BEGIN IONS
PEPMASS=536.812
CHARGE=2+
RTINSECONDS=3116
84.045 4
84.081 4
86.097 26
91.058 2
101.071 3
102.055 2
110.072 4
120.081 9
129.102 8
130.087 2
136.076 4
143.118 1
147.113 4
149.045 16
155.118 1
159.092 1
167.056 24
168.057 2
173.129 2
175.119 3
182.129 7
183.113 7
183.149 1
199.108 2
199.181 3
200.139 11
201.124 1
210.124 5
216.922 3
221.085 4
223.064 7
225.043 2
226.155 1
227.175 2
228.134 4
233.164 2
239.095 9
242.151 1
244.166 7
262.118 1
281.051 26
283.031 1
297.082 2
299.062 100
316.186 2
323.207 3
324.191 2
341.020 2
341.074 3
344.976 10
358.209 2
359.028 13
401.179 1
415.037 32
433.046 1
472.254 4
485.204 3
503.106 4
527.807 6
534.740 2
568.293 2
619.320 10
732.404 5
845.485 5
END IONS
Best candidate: QVLLFNNPK - 0.99
Calculated monoisotopic mass: 1071.6077 Da
Bond coverage: 7 of 8
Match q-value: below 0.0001
Assigned peaks:
immonium Q-17 84.045
immonium K-17 84.081
immonium L/I 86.097
a1 101.071
immonium F 120.081
y1-18 129.102
y1-17 130.087
y1 147.113
a2 200.139
b2-18 210.124
y2-18 226.155
b2 228.134
y2 244.166
b3-18 323.207
b3-17 324.191
y3 358.209
y4 472.254
precursor-18^2+ 527.807
y5 619.320
y6 732.404
y7 845.485

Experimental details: The sample was sourced from Mus musculus. Sample details: strain: NRAS-mutated mouse melanoma cells; material: cultured melanoma cells; medium: HAM F-12 with 10% fetal bovine serum; extract: anti-ARAF immunoprecipitation, on-bead tryptic digest. Enzymatic digestion was performed using trypsin. MS instrument: Q Exactive HF-X | fragmentation: HCD.